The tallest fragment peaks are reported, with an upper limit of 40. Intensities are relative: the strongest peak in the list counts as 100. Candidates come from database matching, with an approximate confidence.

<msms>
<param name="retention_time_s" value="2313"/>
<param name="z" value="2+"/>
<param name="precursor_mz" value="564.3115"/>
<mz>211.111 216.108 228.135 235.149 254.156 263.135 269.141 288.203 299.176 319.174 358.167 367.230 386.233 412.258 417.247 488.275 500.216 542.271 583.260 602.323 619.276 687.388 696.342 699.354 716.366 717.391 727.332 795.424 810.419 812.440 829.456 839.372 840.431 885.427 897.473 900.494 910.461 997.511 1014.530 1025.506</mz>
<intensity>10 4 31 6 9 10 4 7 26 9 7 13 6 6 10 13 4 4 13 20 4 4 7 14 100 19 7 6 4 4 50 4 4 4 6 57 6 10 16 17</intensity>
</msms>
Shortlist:
- LNALNNAEIR [99%]
Chemical formula: C47H82N16O16 | Calculated mass: 1126.6095 Da | Mass error: -0.9 ppm | Intensity explained: 68% | Backbone bonds with an ion: 8 of 9 | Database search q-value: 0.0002 | Order not fixed by the main ion series: I9-R10
Assignments: {"b2-NH3": 211.111, "b2": 228.135, "y2": 288.203, "b3": 299.176, "b4": 412.258, "y3": 417.247, "y4": 488.275, "y5": 602.323, "y6-NH3": 699.354, "y6": 716.366, "y7-NH3": 812.440, "y7": 829.456, "b8": 840.431, "y8": 900.494, "y9-NH3": 997.511, "y9": 1014.530}

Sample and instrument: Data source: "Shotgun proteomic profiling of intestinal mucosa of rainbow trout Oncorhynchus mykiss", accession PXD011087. Taxon: Oncorhynchus mykiss. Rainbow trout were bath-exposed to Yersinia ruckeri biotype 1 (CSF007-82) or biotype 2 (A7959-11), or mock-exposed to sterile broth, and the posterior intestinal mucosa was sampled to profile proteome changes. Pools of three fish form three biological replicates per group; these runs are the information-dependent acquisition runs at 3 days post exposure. Recorded for this sample: material: posterior intestinal mucosa; treatment: Yersinia ruckeri biotype 2 (A7959-11) bath exposure; time: 3 days post exposure; extract: FASP tryptic digest. Proteins were subjected to digestion with trypsin. Source instrument: TripleTOF 5600.